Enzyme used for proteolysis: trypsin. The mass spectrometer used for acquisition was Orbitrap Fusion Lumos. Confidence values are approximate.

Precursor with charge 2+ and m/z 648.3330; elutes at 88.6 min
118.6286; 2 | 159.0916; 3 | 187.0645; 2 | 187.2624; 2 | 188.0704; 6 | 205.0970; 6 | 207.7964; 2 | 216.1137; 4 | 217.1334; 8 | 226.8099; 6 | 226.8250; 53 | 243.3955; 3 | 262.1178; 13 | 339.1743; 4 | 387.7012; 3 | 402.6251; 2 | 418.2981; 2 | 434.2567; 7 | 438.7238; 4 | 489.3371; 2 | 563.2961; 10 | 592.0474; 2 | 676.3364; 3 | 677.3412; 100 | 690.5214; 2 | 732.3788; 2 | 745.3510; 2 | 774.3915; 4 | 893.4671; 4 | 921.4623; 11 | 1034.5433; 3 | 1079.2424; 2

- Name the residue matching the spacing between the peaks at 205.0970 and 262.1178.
  The gap amounts to 57.0208; the matching residue is glycine (G) at residue mass 57.0215.

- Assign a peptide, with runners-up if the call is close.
  [+304.2071]-EENPFLGW 99%

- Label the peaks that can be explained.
  159.0916	Imm-W
205.0970	y1
262.1178	y2
434.2567	b1
563.2961	b2
677.3412	b3
774.3915	b4
893.4671	a5
921.4623	b5
1034.5433	b6

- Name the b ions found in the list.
  b1, b2, b3, b4, b5 and b6.

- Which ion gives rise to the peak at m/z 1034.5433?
  At m/z 1034.5433 the ion is b6, which denotes the first 6 residues (EENPFL), charge 1+.

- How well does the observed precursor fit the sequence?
  The calculated m/z equals 648.3332; accordingly, the error equals -0.3 ppm.